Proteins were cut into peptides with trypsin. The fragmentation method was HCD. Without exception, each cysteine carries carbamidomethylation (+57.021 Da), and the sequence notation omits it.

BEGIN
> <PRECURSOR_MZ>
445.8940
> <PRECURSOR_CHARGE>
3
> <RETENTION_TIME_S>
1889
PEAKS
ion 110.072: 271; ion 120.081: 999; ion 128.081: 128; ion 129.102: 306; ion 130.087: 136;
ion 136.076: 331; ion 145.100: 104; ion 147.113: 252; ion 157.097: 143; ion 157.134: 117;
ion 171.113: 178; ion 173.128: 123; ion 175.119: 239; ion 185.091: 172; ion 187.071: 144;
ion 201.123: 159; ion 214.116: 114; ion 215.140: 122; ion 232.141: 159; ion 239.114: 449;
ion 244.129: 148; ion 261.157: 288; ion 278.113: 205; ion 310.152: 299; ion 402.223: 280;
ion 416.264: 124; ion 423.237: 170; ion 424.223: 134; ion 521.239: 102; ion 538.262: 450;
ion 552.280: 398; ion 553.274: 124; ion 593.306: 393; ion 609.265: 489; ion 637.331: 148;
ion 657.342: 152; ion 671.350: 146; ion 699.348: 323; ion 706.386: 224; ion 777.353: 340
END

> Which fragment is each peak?
120.08 -> imm F | 538.26 -> y4 | 239.11 -> b2 | 552.28 -> b5 | 136.08 -> imm Y | 699.35 -> b6 | 129.10 -> y1-H2O | 310.15 -> b3 | 261.16 -> y2 | 110.07 -> imm H | 147.11 -> y1 | 278.11 -> internal-NY | 423.24 -> b4 | 637.33 -> y5 | 244.13 -> y2-NH3 | 671.35 -> a6 | 130.09 -> y1-NH3 | 424.22 -> y3 | 521.24 -> y4-NH3

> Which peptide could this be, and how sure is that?
THAIEFVNYNK
Certainty: secure
Lower-ranked matches: none found

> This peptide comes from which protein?
1-phosphatidylinositol 4,5-bisphosphate phosphodiesterase beta-4 (PLCB4, Q15147, Homo sapiens), residues 606 to 616 (other genes whose proteins hold it: 1).

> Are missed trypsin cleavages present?
Zero.

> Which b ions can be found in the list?
b2, b3, b4, b5 and b6.

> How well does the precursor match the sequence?
The theoretical m/z is 445.8946, which gives an error of -1.3 ppm.